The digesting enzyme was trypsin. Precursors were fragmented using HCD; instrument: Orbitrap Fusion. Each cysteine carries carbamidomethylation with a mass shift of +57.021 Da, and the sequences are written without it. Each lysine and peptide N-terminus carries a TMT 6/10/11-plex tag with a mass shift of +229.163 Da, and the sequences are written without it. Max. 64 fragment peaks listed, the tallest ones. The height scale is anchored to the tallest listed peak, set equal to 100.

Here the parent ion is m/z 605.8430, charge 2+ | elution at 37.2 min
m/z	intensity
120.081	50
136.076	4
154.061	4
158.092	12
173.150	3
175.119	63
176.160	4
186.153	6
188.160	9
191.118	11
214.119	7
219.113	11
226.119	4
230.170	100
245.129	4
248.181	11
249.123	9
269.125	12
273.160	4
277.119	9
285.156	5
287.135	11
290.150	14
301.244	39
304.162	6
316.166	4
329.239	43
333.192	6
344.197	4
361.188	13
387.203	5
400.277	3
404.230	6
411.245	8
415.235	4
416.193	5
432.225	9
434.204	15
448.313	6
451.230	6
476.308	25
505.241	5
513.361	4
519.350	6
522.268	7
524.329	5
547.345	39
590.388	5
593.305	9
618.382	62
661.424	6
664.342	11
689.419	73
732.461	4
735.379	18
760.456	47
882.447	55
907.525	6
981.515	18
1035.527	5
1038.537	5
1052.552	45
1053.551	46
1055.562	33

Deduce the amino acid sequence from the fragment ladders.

Converting the precursor at m/z 605.8430 (2+) to neutral mass gives 1209.671 Da.

y fragments, read from the C-terminus, starting with one water and one proton (19.018):
y1 175.119: +156.101 = R
y2 304.162: +129.043 = E
y3 451.230: +147.068 = F
y4 522.268: +71.038 = A
y5 593.305: +71.037 = A
y6 664.342: +71.037 = A
y7 735.379: +71.037 = A
y8 882.447: +147.068 = F
What remains between the final y ion and the whole peptide (MH+)? 328.23 = V with the terminal +229.16

b series read N-terminus first; origin at a proton (1.007):
b1 329.239: +328.232 = V with the terminal +229.16
b2 476.308: +147.069 = F
b3 547.345: +71.037 = A
b4 618.382: +71.037 = A
b5 689.419: +71.037 = A
b6 760.456: +71.037 = A
b7 907.525: +147.069 = F
MH+ minus water minus the last b ion: 285.14 = a gap, perhaps E + R, or V + W

The sequence assigned to this spectrum is VFAAAAFER, and its computed mass is 1209.671 Da.

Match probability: 0.99
Peak labels: Imm-F 120.081, y1-NH3 158.092, y1 175.119, int FA-CO 191.118, int AAA 214.119, int FA 219.113, intact tag 230.170, int FE-CO 249.123, int FE 277.119, int AAAA 285.156, y2-NH3 287.135, int FAA 290.150, a1 301.244, y2 304.162, b1 329.239, int FAAA 361.188, y3-NH3 434.204, a2 448.313, y3 451.230, b2 476.308, y4-NH3 505.241, a3 519.350, y4 522.268, b3 547.345, a4 590.388, y5 593.305, b4 618.382, a5 661.424, y6 664.342, b5 689.419, a6 732.461, y7 735.379, b6 760.456, y8 882.447, b7 907.525